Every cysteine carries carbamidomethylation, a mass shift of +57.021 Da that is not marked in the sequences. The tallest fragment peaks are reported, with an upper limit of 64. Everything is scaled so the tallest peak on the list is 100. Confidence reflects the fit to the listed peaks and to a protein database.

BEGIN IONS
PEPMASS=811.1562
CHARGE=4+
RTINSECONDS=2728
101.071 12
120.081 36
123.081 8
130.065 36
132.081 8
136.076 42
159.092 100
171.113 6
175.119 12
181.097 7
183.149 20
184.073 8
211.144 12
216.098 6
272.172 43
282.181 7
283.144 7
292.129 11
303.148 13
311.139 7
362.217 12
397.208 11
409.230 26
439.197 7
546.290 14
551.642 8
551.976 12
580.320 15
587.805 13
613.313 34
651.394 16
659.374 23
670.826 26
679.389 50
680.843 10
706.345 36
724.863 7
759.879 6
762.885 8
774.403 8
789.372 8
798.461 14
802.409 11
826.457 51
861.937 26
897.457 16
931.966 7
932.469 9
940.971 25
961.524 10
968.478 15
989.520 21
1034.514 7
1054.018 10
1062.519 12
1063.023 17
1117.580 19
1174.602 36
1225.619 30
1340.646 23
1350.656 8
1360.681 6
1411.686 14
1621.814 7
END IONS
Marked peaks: 175.119 -> y1; 272.172 -> y2; 409.230 -> y3; 546.290 -> y4; 659.374 -> y5; 774.403 -> y6; 968.478 -> y8; 1225.619 -> y11; 613.313 -> y11(2+); 1340.646 -> y12; 670.826 -> y12(2+); 1411.686 -> y13; 706.345 -> y13(2+); 762.885 -> y14(2+); 1621.814 -> y15; 861.937 -> y16(2+); 897.457 -> y17(2+); 940.971 -> y18(2+); 1062.519 -> y20(2+); 580.320 -> b6; 679.389 -> b7; 826.457 -> b8; 989.520 -> b9; 1117.580 -> b10; 1174.602 -> b11; 587.805 -> b11(2+); 1360.681 -> b12; 680.843 -> b12(2+); 759.879 -> b14(2+); 802.409 -> y15-18(2+); 931.966 -> y18-18(2+); 1054.018 -> y20-17(2+); 1350.656 -> y25-18(2+); 651.394 -> a7; 798.461 -> a8; 961.524 -> a9; 171.113 -> internal LG; 183.149 -> internal PI-28; 211.144 -> internal PI; 282.181 -> internal PIA; 283.144 -> internal FY-28; 292.129 -> internal YQ; 311.139 -> internal FY; 397.208 -> internal PIAN(+0.98); 439.197 -> internal FYQ; 101.071 -> imm Q; 120.081 -> imm F; 136.076 -> imm Y; 159.092 -> imm W; 932.469 -> y18-18(2+)+i; 1063.023 -> y20(2+)+i
Rank 1: RTPPAGVFYQGWSATPIAN(+0.98)GSLGHDIHHPR isolated at M+1
Match confidence: very likely, 90%
Other contenders: n/a
Molecular formula: C146H214N44O41
Calculated mass: 3239.6013 Da
Matched intensity: 88%
Bonds covered: 21 of 29
Precursor neutral mass: 3240.596 Da (M+1 peak)
Residues whose order the peaks leave open: R1-G6, G20-L22, G23-H24

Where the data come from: Protease for the digest: trypsin. Which fragmentation method? HCD.